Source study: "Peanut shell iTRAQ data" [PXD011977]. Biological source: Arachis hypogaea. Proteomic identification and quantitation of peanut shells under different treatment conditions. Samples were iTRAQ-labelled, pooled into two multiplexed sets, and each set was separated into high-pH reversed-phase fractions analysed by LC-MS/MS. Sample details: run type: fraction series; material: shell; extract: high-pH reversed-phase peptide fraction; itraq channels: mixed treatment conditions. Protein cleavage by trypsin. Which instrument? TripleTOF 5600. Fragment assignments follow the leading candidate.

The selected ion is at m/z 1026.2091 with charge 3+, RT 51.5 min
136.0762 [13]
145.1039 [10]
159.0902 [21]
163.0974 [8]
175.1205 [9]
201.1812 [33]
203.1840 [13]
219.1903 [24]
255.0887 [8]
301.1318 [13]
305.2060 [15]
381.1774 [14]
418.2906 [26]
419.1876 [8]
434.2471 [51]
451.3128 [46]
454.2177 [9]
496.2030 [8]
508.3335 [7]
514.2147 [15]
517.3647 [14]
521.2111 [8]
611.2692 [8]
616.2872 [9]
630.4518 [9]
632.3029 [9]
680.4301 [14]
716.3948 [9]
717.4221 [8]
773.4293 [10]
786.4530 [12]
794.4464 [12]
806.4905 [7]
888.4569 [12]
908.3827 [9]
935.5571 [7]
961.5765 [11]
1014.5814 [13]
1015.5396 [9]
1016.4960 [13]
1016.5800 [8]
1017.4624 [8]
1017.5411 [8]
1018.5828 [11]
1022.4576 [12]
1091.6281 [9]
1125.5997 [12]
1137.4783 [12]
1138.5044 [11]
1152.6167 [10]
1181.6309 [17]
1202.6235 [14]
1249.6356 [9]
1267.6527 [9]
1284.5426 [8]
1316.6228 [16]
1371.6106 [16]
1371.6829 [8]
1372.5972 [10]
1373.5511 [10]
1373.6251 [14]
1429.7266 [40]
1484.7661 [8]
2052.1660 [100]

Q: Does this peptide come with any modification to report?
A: Yep: an iTRAQ 8-plex tag on the N-terminus and an iTRAQ 8-plex tag on K20.

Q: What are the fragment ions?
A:
- y1, 451.31
- y3, 680.43
- y4, 794.45
- y9, 1371.68
- y10, 1484.77
- b1, 434.25
- b4, 773.43
- b5, 888.46
- b6, 1016.50
- b7, 1202.62
- b8, 1316.62
- b9, 1429.73
- int(NWGY), 521.21
- immonium Y, 136.08
- immonium W, 159.09

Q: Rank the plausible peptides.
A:
* (+304.21)-EPELDQWNLYLGNWGYNTQK(+304.21) (0.99)

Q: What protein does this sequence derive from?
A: Uncharacterized protein (Ahy_B04g071847, A0A444ZLV0), residues 229 to 248; the same sequence is also encoded elsewhere (other genes: 6).